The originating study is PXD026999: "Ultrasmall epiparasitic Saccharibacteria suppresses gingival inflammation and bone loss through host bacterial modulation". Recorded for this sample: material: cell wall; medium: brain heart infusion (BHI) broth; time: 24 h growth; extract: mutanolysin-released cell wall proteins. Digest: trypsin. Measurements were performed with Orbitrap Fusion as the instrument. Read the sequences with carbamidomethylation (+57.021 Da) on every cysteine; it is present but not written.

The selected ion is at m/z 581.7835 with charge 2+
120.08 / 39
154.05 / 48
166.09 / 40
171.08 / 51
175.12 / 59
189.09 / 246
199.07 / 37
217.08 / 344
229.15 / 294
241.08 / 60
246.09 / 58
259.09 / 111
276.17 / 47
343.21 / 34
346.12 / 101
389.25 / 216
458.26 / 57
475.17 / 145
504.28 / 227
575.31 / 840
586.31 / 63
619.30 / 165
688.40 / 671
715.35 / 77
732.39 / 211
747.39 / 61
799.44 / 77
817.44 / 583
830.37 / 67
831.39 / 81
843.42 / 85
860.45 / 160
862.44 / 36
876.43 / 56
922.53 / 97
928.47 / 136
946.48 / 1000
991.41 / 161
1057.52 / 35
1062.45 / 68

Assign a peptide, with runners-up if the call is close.
SEEEIADLTR
Assignment confidence: 0.99

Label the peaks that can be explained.
175.12 y1 +R; 276.17 y2 +T; 389.25 y3 +L; 504.28 y4 +D; 575.31 y5 +A; 688.40 y6 +I; 817.44 y7 +E; 946.48 y8 +E; 217.08 b2 +SE; 346.12 b3 +E; 475.17 b4 +E; 799.44 y7-H2O; 928.47 y8-H2O; 1057.52 y9-H2O; 199.07 b2-H2O; 189.09 a2; 241.08 int. EE-H2O; 259.09 int. EE